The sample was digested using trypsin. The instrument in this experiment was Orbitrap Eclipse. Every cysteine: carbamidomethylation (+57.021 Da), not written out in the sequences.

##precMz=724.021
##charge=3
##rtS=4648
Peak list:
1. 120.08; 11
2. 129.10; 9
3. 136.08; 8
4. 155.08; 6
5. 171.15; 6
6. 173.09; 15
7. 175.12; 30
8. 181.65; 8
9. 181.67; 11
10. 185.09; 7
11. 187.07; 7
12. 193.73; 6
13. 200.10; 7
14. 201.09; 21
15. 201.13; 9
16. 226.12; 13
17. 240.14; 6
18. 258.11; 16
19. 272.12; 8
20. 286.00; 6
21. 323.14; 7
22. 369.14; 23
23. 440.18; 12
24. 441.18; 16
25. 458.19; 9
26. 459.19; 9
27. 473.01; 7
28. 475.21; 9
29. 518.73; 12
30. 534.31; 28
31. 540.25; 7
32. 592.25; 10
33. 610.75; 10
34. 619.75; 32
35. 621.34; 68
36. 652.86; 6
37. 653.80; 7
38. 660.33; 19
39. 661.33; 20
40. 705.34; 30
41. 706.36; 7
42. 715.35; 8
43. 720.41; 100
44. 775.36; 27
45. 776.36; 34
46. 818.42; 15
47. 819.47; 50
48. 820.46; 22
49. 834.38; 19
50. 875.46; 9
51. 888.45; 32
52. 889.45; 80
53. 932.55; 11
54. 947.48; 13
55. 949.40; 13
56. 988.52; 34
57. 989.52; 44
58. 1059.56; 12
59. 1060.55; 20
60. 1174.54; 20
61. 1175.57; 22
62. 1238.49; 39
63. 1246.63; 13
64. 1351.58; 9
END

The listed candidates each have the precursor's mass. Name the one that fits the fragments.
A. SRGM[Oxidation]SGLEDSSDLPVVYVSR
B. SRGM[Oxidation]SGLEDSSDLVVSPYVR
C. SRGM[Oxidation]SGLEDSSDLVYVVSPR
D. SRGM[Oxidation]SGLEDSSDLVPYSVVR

SRGM[Oxidation]SGLEDSSDLVVSPYVR, listed as B.

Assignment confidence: near certain
Fragment assignments:
- 136.08: immonium Y
- 175.12: y1
- 185.09: int(SP)
- 475.21: b9^2
- 518.73: b10^2
- 534.31: y4
- 592.25: b6
- 610.75: b12-18^2
- 619.75: b12^2
- 621.34: y5
- 660.33: y12-17^2
- 705.34: b7
- 720.41: y6
- 775.36: b15^2
- 818.42: y15^2
- 819.47: y7
- 834.38: b8
- 932.55: y8
- 949.40: b9
- 1238.49: b12
- 1351.58: b13